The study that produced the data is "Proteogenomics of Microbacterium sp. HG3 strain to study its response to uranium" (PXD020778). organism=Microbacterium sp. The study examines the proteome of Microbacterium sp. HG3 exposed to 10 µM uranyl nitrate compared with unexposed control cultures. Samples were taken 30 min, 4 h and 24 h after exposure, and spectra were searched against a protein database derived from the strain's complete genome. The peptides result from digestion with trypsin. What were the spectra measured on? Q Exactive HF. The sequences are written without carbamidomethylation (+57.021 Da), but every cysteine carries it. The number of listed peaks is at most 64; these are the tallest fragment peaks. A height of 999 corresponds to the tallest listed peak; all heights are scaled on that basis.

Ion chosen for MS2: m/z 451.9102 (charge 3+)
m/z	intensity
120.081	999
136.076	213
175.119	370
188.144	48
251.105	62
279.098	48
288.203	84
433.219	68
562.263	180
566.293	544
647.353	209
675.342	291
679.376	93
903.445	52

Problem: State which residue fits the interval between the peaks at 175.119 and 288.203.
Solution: Gap 113.084: leucine or isoleucine (L/I), residue mass 113.084.

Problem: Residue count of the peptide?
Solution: Residue count: 10.

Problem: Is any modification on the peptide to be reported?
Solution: No, there is none to report.

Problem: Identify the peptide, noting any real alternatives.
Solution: FERELLDYLR - near certain, 99%

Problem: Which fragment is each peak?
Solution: imm(F) at 120.081, imm(Y) at 136.076, y1 at 175.119, int(DY-CO) at 251.105, int(DY) at 279.098, y2 at 288.203, b3 at 433.219, b4 at 562.263, y4 at 566.293, a5 at 647.353, b5 at 675.342, y5 at 679.376, b7 at 903.445

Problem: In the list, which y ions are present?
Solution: y1, y2, y4 and y5.

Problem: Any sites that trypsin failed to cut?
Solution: The enzyme failed to cut after R3, giving a count of 1.

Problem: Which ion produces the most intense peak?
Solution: The peak at m/z 120.081 belongs to imm(F), i.e. the immonium ion of phenylalanine.